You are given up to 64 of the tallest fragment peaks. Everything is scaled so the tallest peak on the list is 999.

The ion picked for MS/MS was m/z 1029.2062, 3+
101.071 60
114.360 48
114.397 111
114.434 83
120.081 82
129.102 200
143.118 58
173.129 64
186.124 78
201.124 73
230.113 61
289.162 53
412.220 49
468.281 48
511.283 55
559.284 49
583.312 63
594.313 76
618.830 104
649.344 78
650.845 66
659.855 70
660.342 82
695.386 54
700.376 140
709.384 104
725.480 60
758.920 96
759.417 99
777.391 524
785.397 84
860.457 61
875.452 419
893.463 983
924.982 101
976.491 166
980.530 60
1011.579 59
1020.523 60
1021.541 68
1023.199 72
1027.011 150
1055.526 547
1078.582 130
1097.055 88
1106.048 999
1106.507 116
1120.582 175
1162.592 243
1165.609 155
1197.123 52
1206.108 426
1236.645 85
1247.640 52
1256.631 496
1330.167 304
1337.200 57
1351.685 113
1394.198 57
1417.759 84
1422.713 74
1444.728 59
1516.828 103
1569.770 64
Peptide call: LAQQYGVRGFPTVVFADASGKPFGGFVGGR (confidence 90%)
Precursor error: +1.1 ppm
Bond coverage: 14 of 29
Precursor neutral mass: 3084.597 Da
Order taken from the database: L1-F10, P11-T12, P22-F23, G25-V27, G28-R30
Matched peaks: 289.162 y3, 649.344 y7, 893.463 y9, 1021.541 y10, 511.283 y10++, 1078.582 y11, 1165.609 y12, 583.312 y12++, 1236.645 y13, 618.830 y13++, 1351.685 y14, 1422.713 y15, 1569.770 y16, 785.397 y16++, 1120.582 b10, 659.855 b12++, 1417.759 b13, 709.384 b13++, 1516.828 b14, 758.920 b14++, 1247.640 b24++, 875.452 y18-H2O++, 650.845 b12-H2O++, 700.376 b13-H2O++, 1023.199 precursor-H2O+++, 101.071 Q immonium, 120.081 F immonium, 759.417 b14++ isotope

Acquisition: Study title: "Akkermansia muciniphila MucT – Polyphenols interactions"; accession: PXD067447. Origin (species): Akkermansia muciniphila ATCC BAA-835. Conditions of this sample: strain: MucT (ATCC BAA-835); material: cells; medium: basal medium; treatment: vehicle control; time: 21 h. Proteolysis: trypsin. Instrument: Orbitrap Exploris 480 (fragmentation by HCD).